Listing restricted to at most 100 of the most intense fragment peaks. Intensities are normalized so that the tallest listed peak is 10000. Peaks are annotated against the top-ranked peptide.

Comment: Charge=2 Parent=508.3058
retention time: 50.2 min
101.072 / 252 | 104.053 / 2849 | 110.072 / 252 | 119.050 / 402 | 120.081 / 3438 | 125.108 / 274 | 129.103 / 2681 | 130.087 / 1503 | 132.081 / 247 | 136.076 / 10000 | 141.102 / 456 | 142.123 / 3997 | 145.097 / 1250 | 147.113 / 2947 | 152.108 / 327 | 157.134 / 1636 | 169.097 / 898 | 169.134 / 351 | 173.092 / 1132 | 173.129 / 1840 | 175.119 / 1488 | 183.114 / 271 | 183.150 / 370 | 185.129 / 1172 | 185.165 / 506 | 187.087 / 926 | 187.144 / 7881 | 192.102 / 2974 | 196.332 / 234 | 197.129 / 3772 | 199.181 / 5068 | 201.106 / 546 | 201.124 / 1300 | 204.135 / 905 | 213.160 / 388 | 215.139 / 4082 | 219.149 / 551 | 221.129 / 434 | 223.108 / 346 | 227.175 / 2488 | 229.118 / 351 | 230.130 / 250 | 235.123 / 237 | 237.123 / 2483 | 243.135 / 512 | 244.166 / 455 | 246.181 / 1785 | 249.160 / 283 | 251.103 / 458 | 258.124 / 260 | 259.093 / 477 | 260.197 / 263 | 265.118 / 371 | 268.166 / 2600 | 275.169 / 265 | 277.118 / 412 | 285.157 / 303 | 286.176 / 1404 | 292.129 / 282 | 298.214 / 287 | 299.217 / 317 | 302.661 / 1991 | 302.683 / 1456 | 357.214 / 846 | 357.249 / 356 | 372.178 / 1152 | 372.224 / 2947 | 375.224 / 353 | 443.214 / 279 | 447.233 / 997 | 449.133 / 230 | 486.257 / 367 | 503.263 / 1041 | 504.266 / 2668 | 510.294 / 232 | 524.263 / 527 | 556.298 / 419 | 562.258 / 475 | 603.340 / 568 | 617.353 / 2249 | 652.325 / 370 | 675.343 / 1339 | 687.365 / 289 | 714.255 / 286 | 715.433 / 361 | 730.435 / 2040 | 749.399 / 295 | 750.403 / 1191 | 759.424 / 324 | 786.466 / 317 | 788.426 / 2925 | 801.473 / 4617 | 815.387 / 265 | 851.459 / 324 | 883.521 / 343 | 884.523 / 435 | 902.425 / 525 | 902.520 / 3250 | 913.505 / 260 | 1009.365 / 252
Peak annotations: 129.103 = y1-H2O, 130.087 = y1-NH3, 147.113 = y1, 187.144 = a2, 197.129 = b2-H2O, 215.139 = b2, 246.181 = y2, 268.166 = b3-H2O, 286.176 = b3, 298.214 = int. ALI, 357.214 = y3-H2O, 372.178 = int. IEE, 375.224 = y3, 486.257 = y4-H2O, 504.266 = y4, 617.353 = y5, 730.435 = y6, 801.473 = y7, 902.520 = y8
Sequence: ITALIEEVK
How sure: 0.99
Modifications: none
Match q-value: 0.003
Observed mass: 1014.597 Da

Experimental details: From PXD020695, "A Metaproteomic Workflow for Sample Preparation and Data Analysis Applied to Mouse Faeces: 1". Sample details: organism: mouse gut metagenome; material: faeces. Digestion was done with trypsin. Fragmentation was carried out by HCD, with Q Exactive HF as the instrument.